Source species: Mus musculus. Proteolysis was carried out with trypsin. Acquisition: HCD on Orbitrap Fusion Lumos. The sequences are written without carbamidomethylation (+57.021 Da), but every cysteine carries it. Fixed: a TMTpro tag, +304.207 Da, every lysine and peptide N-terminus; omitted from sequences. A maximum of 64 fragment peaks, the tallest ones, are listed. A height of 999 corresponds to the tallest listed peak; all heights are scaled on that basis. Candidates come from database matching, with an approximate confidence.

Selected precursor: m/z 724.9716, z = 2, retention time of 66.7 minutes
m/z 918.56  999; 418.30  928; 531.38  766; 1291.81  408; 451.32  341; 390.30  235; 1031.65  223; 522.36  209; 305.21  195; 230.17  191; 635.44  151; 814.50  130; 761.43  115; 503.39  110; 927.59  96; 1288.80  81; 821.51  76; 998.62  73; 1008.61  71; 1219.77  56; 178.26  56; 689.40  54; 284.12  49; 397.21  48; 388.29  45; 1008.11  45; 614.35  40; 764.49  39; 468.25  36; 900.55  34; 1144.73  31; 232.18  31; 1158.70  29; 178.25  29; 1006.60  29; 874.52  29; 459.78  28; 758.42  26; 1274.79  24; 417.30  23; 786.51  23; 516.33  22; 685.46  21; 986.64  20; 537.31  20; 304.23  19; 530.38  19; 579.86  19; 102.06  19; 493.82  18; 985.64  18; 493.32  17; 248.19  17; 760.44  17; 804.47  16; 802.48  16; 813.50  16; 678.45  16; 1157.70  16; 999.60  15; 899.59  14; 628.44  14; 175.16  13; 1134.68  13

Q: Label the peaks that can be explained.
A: 918.56 is y6, 418.30 is b1, 531.38 is b2, 451.32 is y1, 390.30 is a1, 1031.65 is y7, 522.36 is y2, 305.21 is tag ion, 635.44 is y3, 814.50 is b5, 503.39 is a2, 927.59 is b6, 821.51 is y5, 998.62 is b7, 284.12 is internal PGE, 397.21 is internal LPGE, 468.25 is internal PGELA, 900.55 is y6-H2O, 459.78 is y6++, 786.51 is a5, 516.33 is y7++, 685.46 is b4, 899.59 is a6, 628.44 is b3

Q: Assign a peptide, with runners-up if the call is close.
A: LLPGELAK
Conf.: secure

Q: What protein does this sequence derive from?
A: H2B.U histone 2 (H2bu2, Q9D2U9), residues 102 to 109 (not unique: other genes encoding it, 14).

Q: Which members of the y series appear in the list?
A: y1, y2, y3, y5, y6 and y7.